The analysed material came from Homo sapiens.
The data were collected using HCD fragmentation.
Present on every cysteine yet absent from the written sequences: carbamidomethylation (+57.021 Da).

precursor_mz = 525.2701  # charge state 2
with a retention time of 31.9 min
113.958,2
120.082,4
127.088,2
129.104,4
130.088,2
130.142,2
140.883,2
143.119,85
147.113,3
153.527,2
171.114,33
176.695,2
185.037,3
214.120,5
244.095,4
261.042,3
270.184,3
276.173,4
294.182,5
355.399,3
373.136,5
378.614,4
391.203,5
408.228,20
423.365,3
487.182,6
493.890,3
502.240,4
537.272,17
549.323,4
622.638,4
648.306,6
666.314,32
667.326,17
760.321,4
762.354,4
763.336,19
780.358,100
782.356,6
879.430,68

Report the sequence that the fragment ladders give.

A precursor at m/z 525.2701 with charge 2+ means a neutral mass of 1048.526 Da.

Reading from the C-terminal end, the y series starts at water plus a proton (19.018):
y1 147.113: +128.095 = K
y2 294.182: +147.069 = F
y3 408.228: +114.046 = N
y4 537.272: +129.044 = E
y5 666.314: +129.042 = E
y6 780.358: +114.044 = N
y7 879.430: +99.072 = V
Between the last y ion and the whole peptide (MH+): 170.10 = a mass that would fit A + V, or G + L/I

Reading from the N-terminal end, the b series starts at a proton (1.007):
b2 171.114: +170.107 = a mass that would fit A + V, or G + L/I
b3 270.184: +99.070 = V

So far the sequence reads [gap 170.107]VNEENFK, with masses in place of the unread parts.

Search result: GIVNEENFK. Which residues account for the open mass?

GI weighs 170.106, for the gap of 170.107.
Total: 1048.519 Da calculated, 1048.526 Da from the precursor.

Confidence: 99%
Marked peaks: 120.08: imm. F | 129.10: y1-H2O | 130.09: y1-NH3 | 143.12: a2 | 147.11: y1 | 171.11: b2 | 214.12: int VN | 244.10: int NE | 270.18: b3 | 276.17: y2-H2O | 294.18: y2 | 373.14: int NEE | 391.20: y3-NH3 | 408.23: y3 | 487.18: int NEEN | 537.27: y4 | 648.31: y5-H2O | 666.31: y5 | 762.35: y6-H2O | 763.34: y6-NH3 | 780.36: y6 | 879.43: y7